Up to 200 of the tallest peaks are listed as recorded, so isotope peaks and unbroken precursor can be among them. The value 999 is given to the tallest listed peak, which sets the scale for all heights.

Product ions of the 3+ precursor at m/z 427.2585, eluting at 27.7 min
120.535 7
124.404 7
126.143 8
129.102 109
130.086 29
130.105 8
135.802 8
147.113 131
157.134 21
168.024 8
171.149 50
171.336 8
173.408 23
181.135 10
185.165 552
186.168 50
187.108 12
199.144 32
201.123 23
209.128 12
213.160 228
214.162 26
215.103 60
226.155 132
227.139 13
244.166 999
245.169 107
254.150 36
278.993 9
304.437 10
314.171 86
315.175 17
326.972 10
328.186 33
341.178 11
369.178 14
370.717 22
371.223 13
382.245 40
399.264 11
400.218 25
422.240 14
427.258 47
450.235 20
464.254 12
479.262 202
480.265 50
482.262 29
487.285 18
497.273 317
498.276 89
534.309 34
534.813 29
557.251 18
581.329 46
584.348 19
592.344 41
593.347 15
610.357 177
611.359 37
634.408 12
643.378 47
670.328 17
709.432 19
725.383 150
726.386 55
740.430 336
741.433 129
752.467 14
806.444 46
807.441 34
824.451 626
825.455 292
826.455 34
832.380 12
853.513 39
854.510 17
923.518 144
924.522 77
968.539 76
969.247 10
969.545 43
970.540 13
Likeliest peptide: IVVDLPGVKDPK (99%)
Formula: C59H102N14O17
Precursor mass error: -0.8 ppm
Intensity explained: 62%
Bonds covered: 8 of 11
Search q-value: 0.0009
Protein: Protein translocase subunit SecD (secD, A0A0D8FXC6)
Cleavage: one end was not made by the enzyme
Residues the ladder does not order: I1-V2, G7-V8, K9-D10
Assigned peaks:
129.102	y1-H2O
130.086	y1-NH3
130.105	y1-H2O 13C
147.113	y1
171.149	VV-CO internal
185.165	a2
186.168	a2 13C
187.108	VD-CO internal
199.144	VV internal
213.160	b2
214.162	b2 13C
215.103	VD internal
226.155	y2-H2O
227.139	y2-NH3
244.166	y2
245.169	y2 13C
254.150	PGV internal
314.171	VVD internal
315.175	VVD internal 13C
328.186	VDL internal
341.178	y3-H2O
370.717	y7++
382.245	PGVK internal
400.218	GVKD internal
427.258	p+++
487.285	y4
497.273	PGVKD internal
498.276	PGVKD internal 13C
534.309	y10++
534.813	y10++ 13C
643.378	y6
740.430	y7
741.433	y7 13C
853.513	y8
854.510	y8 13C
968.539	y9
969.545	y9 13C
970.540	y9 13C2

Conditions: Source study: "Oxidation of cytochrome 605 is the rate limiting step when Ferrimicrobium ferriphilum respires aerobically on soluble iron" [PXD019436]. The sample was taken from Ferrimicrobium acidiphilum DSM 19497. Conditions of this sample: strain: DSM 19497; material: cells. The proteins underwent trypsin digestion. The peptide ions were fragmented by HCD; the mass spectrometer was Orbitrap Fusion.